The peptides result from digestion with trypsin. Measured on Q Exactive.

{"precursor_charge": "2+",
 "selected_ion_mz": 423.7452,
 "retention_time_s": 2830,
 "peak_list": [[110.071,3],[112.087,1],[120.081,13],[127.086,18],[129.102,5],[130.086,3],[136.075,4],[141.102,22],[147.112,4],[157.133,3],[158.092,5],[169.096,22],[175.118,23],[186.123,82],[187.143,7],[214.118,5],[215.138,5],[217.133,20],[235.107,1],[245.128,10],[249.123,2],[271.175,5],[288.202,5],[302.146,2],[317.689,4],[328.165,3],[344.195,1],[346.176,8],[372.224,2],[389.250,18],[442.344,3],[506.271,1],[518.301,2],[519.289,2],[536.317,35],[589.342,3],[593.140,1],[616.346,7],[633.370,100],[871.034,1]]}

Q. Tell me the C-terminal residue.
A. Arginine, R.

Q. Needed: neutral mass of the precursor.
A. Computed: 845.476 Da. Method: (m/z − 1.00728) × 2.

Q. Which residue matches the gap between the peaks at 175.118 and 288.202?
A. The separation is 113.084, consistent with leucine or isoleucine (L/I) at residue mass 113.084.

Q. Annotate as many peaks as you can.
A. 175.118 y1 +R, 288.202 y2 +L, 389.250 y3 +T, 536.317 y4 +F, 633.370 y5 +P, 214.118 b2 +NV, 158.092 y1-NH3, 271.175 y2-NH3, 372.224 y3-NH3, 518.301 y4-H2O, 519.289 y4-NH3, 616.346 y5-NH3, 186.123 a2, 187.143 int. TL-CO, 215.138 int. TL, 217.133 int. PF-CO, 245.128 int. PF, 249.123 int. FT, 328.165 int. PFT-H2O, 344.195 int. VPF, 346.176 int. PFT, 112.087 Imm-R-NH3, 120.081 Imm-F

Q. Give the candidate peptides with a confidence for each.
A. NVPFTLR
Chance of being right: 99%

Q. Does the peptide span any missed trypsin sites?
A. Missed sites: 0.

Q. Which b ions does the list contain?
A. b2.